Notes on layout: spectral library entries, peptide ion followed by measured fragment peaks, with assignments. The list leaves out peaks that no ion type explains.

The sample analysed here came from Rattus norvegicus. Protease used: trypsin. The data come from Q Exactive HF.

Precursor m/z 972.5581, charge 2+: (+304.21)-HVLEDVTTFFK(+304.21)
110.07:4 (immonium H), 120.08:6 (immonium F), 305.21:16 (tag ion), 414.28:13 (a1+)
442.27:49 (b1+), 451.32:32 (y1+), 513.35:8 (a2+), 541.34:33 (b2+)
598.39:21 (y2+), 654.43:20 (b3+), 745.46:18 (y3+), 755.48:3 (a4+)
783.47:18 (b4+), 846.51:16 (y4+), 898.50:44 (b5+), 947.55:21 (y5+)
969.57:5 (a6+), 997.56:20 (b6+), 1046.62:15 (y6+), 1080.60:8 (b7-H2O+)
1098.61:9 (b7+), 1161.65:12 (y7+), 1181.65:10 (b8-H2O+), 1199.66:7 (b8+)
1272.68:3 (y8-H2O+), 1290.69:14 (y8+), 1318.74:3 (a9+), 1328.72:9 (b9-H2O+)
1346.73:9 (b9+), 1403.78:19 (y9+), 1493.80:8 (b10+), 1944.11:100 (prec+)
Assignment confidence: confident, 99%

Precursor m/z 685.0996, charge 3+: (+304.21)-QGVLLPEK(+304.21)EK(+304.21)
305.21:15 (tag ion), 433.27:11 (b1+), 451.32:23 (y1+), 490.30:6 (b2+)
561.37:4 (a3+), 580.36:6 (y2+), 589.36:20 (b3+), 659.41:3 (internal-PEK(+304.21))
702.45:31 (b4+), 787.54:3 (a5+), 815.53:29 (b5+), 1012.67:7 (y3+)
1238.76:61 (y5+), 1351.85:13 (y6+), 1464.93:6 (y7+), 1602.97:5 (b9+)
1621.02:9 (y9+), 2053.29:100 (prec+)
Assignment confidence: confident, 99%

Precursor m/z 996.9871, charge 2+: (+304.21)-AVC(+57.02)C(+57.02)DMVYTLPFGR
120.08:2 (immonium F), 136.08:2 (immonium Y), 175.12:6 (y1+), 217.13:2 (internal-PF-CO)
232.14:1 (y2+), 245.13:2 (internal-PF), 305.21:6 (tag ion), 348.26:6 (a1+)
376.25:19 (b1+), 436.10:2 (internal-C(+57.02)C(+57.02)D), 447.33:2 (a2+), 459.24:8 (y4-NH3+)
475.32:10 (b2+), 476.26:17 (y4+), 567.14:2 (internal-C(+57.02)C(+57.02)DM), 572.32:1 (y5-NH3+)
589.35:6 (y5+), 635.35:5 (b3+), 690.39:5 (y6+), 795.38:2 (b4+)
853.46:9 (y7+), 910.41:20 (b5+), 952.53:5 (y8+), 1041.45:14 (b6+)
1083.57:37 (y9+), 1112.52:2 (a7+), 1140.52:13 (b7+), 1181.57:2 (y10-NH3+)
1198.59:5 (y10+), 1303.58:5 (b8+), 1358.62:7 (y11+), 1386.62:5 (b9-H2O+)
1404.63:4 (b9+), 1499.70:2 (b10-H2O+), 1518.65:16 (y12+), 1617.72:14 (y13+)
1992.97:100 (prec+)
Assignment confidence: confident, 99%

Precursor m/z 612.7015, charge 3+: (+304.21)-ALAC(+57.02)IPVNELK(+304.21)
169.13:27 (internal-PV-CO), 197.13:11 (internal-PV), 216.10:3 (internal-NE-CO), 226.08:3 (internal-NE-H2O)
244.09:7 (internal-NE), 305.21:7 (tag ion), 311.17:13 (internal-PVN), 348.26:3 (a1+)
357.18:2 (internal-NEL), 376.25:15 (b1+), 440.21:11 (internal-PVNE), 451.32:52 (y1+)
461.34:2 (a2+), 489.34:24 (b2+), 532.38:2 (a3+), 553.30:1 (internal-PVNEL)
560.37:47 (b3+), 564.40:36 (y2+), 675.44:3 (y3-H2O+), 692.41:18 (a4+)
693.45:12 (y3+), 720.40:100 (b4+), 789.48:2 (y4-H2O+), 790.46:5 (y4-NH3+)
805.49:13 (a5+), 807.49:38 (y4+), 833.49:50 (b5+), 889.53:2 (y5-NH3+)
906.56:7 (y5+), 986.59:8 (y6-NH3+), 1003.61:27 (y6+), 1029.61:3 (b7+)
1272.69:2 (b9+)
Assignment confidence: confident, 99%